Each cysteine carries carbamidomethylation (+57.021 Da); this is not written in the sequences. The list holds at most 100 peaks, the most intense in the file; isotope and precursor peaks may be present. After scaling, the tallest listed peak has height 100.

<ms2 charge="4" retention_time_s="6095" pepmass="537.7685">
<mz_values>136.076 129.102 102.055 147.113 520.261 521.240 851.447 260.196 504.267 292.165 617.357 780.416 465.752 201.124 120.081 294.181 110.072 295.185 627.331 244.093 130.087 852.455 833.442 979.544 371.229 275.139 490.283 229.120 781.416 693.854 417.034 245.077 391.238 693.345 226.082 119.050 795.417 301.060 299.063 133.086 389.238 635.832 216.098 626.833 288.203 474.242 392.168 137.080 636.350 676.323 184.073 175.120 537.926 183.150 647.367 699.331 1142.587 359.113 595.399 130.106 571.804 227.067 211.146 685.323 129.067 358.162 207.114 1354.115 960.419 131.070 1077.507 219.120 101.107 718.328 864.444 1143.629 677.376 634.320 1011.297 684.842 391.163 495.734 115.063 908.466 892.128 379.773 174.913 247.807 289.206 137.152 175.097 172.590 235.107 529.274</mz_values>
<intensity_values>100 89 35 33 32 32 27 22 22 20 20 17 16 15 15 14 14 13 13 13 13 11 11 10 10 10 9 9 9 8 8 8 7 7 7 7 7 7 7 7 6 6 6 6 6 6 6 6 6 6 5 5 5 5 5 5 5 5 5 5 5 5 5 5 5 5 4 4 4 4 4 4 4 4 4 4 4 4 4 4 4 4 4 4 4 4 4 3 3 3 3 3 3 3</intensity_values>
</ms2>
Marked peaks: 147.113 -> y1 +K | 260.196 -> y2 +L | 389.238 -> y3 +E | 504.267 -> y4 +D | 617.357 -> y5 +L | 780.416 -> y6 +Y | 851.447 -> y7 +A | 979.544 -> y8 +K | 490.283 -> y8++ | 1142.587 -> y9 +Y | 571.804 -> y9++ | 635.832 -> y10++ +Q | 693.345 -> y11++ +D | 292.165 -> b2 +YK | 391.238 -> b3 +V | 634.320 -> b5 +EN | 129.102 -> y1-H2O | 130.087 -> y1-NH3 | 371.229 -> y3-H2O | 833.442 -> y7-H2O | 626.833 -> y10-H2O++ | 627.331 -> y10-NH3++ | 684.842 -> y11-NH3++ | 275.139 -> b2-NH3 | 676.323 -> b11-NH3++ | 201.124 -> internal VE-CO | 207.114 -> internal AY-CO | 216.098 -> internal EN-CO | 226.082 -> internal EN-H2O | 227.067 -> internal ED-H2O | 229.120 -> internal VE | 235.107 -> internal AY | 244.093 -> internal EN | 245.077 -> internal ED | 358.162 -> internal LDE | 101.107 -> imm. K | 102.055 -> imm. E | 136.076 -> imm. Y | 130.106 -> y1-H2O isotope | 137.080 -> imm. Y isotope | 781.416 -> y6 isotope | 852.455 -> y7 isotope
Ranking: {"YKVENEDQYKAYLDELK": "confident, 99%"}
Precursor error: +1.2 ppm; Explained intensity: 64%; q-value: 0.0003; Species: Saccharomyces cerevisiae

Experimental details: Biological source: Saccharomyces cerevisiae. The sample: material: mitochondria. Proteins were cut into peptides with trypsin. The experiment used Orbitrap Exploris 480 as its mass spectrometer.